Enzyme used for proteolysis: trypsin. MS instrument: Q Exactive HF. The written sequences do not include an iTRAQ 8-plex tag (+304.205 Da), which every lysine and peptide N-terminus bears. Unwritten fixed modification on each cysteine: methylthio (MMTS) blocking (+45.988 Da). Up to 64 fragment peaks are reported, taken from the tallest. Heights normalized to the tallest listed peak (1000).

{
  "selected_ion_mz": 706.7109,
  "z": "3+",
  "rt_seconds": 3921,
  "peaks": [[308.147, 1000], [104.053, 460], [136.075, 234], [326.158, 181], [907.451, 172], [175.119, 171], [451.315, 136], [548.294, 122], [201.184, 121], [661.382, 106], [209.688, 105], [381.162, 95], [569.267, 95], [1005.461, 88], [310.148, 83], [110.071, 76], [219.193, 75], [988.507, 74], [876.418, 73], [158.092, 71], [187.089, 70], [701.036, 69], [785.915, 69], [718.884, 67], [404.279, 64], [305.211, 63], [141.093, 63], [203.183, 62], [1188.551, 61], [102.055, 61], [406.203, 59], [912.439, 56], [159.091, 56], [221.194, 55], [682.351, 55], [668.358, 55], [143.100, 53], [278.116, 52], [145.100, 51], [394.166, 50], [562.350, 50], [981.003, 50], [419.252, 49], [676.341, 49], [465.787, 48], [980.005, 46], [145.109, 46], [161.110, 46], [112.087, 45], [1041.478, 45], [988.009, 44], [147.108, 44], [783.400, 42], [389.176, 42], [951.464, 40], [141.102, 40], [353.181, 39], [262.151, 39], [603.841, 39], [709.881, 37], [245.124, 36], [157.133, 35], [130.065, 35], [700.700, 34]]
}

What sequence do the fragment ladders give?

The precursor sits at m/z 706.7109 with charge 3+, so the neutral mass is 2117.111 Da.

y series from the C-terminal end, starting value H2O + H+ (19.018):
y1 175.119: +156.101 = R
y2 262.151: +87.032 = S
y4 406.203: +144.052 = a gap consistent with G + S
y5 569.267: +163.064 = Y
y6 682.351: +113.084 = L/I
y7 783.400: +101.049 = T
y8 912.439: +129.039 = E
y9 1041.478: +129.039 = E
y10 1188.551: +147.073 = F
Gap between the last y ion and the whole peptide (MH+): 929.57 = a gap that this step does not resolve

b series read N-terminus first; origin at a proton (1.007):
b1 419.252: +418.245 = N with the terminal +304.21
b2 548.294: +129.042 = E
b3 661.382: +113.088 = L/I

Between the cleavages of b 661.382 and y 1188.551, by the precursor mass: 269.19 = a gap consistent with L/I + R

So far the sequence reads NEL[269.19 Da]FEETLY[144.052 Da]SR, with masses in place of the unread parts. Read L as L or I.

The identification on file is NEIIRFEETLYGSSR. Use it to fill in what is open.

269.19 = IR (calculated 269.185)
144.052 = GS (calculated 144.053)
The peptide's calculated mass is 2117.106 Da.

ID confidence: 99%
Peaks accounted for:
ion	m/z
y1	175.119
y2	262.151
y4	406.203
y5	569.267
y6	682.351
y7	783.400
y8	912.439
y9	1041.478
y10	1188.551
y13^2	785.915
b1	419.252
b2	548.294
b3	661.382
b5^2	465.787
b7^2	603.841
b8^2	668.358
b9^2	718.884
y1-NH3	158.092
y2-NH3	245.124
y4-NH3	389.176
b9-H2O^2	709.881
prec-H2O^3	700.700
prec-NH3^3	701.036
Imm-E	102.055
Imm-R-NH3	112.087
Imm-Y	136.075
whole tag	305.211